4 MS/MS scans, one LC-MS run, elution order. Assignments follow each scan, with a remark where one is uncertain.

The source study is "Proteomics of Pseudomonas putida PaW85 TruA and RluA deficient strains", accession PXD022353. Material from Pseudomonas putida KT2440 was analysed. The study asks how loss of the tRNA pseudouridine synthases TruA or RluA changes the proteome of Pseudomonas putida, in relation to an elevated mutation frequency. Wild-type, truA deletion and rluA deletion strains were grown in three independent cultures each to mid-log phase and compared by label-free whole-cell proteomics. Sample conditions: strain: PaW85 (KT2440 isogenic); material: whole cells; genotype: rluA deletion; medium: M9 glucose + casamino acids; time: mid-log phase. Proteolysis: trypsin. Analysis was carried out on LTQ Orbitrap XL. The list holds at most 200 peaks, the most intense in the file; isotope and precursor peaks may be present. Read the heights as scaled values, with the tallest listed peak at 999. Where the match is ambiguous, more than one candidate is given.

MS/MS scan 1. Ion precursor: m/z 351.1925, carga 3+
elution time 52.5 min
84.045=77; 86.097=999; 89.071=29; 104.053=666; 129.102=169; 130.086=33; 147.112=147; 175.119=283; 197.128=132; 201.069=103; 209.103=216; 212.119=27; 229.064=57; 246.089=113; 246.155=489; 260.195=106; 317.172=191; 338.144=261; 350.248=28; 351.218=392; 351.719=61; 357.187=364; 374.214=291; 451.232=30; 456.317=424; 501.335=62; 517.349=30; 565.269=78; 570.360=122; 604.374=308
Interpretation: AHELNLQAR, probability 0.99
Peak annotations:
| m/z | ion |
|---|---|
| 86.10 | immonium L/I |
| 246.16 | y2 |
| 357.19 | y3-NH3 |
| 374.21 | y3 |
| 175.12 | y1 |
| 338.14 | b3 |
| 209.10 | b2 |
| 565.27 | b5 |
| 84.05 | immonium E-H2O |
| 451.23 | b4 |

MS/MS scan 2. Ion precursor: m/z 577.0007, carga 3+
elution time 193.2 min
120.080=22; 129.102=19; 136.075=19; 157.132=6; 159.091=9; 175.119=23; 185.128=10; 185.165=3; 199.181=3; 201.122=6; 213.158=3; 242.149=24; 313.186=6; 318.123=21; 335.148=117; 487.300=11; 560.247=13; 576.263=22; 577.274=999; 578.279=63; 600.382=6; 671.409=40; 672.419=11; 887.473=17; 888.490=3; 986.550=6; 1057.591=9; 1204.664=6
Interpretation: AGLAIVFAVTDPELGKK, probability 0.90
Peak annotations:
| m/z | ion |
|---|---|
| 671.41 | y6 |
| 242.15 | b3 |
| 120.08 | immonium F |
| 129.10 | y1-H2O |
| 887.47 | y8 |
| 1057.59 | y10 |
| 1204.66 | y11 |
| 986.55 | y9 |
| 313.19 | b4 |

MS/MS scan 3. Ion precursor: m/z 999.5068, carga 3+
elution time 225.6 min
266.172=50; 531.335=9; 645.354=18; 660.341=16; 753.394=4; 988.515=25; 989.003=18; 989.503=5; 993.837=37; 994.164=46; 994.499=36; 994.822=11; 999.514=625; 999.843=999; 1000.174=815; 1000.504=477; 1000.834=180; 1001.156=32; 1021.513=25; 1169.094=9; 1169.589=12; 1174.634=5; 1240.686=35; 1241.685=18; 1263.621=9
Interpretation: RFAGIDVFDIEVESESPQAFIDTVRR, probability 0.60
Peak annotations:
| m/z | ion |
|---|---|
| 999.84 | precursor 3+ M+1 |
| 1000.17 | precursor 3+ M+2 |
| 999.51 | precursor 3+ |
| 1000.50 | precursor 3+ M+3 |
| 266.17 | y4 2+ |
| 994.16 | precursor-NH3 3+ M+1 |
| 993.84 | precursor-NH3 3+ |
| 994.50 | precursor-NH3 3+ M+2 |
| 1021.51 | b9 |
| 988.52 | y17 2+ |
| 645.35 | y11 2+ |
| 660.34 | b6 |
| 1169.59 | y20 2+ M+1 |
| 1263.62 | b11 |
| 1169.09 | y20 2+ |
| 531.34 | y4 |
| 753.39 | y13 2+ |

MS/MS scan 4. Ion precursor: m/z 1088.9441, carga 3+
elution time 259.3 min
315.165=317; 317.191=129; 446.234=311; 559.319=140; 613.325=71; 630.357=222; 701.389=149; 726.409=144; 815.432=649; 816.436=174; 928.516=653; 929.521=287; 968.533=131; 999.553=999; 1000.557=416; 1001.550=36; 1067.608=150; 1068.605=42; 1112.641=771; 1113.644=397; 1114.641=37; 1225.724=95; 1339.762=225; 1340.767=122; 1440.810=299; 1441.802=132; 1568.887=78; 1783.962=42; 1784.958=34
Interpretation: TVNIGQILEVITSISQQTNLLALNAAIEAAR, probability 0.99
Peak annotations:
| m/z | ion |
|---|---|
| 999.55 | y10 |
| 1112.64 | y11 |
| 928.52 | y9 |
| 815.43 | y8 |
| 1000.56 | y10 M+1 |
| 1113.64 | y11 M+1 |
| 315.17 | b3 |
| 446.23 | y4 |
| 1440.81 | y14 |
| 929.52 | y9 M+1 |
| 1339.76 | y13 |
| 630.36 | y6 |
| 816.44 | y8 M+1 |
| 1067.61 | b10 |
| 701.39 | y7 |
| 726.41 | b7 |
| 559.32 | y5 |
| 1441.80 | y14 M+1 |
| 968.53 | b9 |
| 317.19 | y3 |
| 1340.77 | y13 M+1 |
| 1225.72 | y12 |
| 1568.89 | b15 |
| 613.33 | b6 |
| 1068.61 | b10 M+1 |
| 1783.96 | y17 |
| 1114.64 | y11 M+2 |
| 1784.96 | y17 M+1 |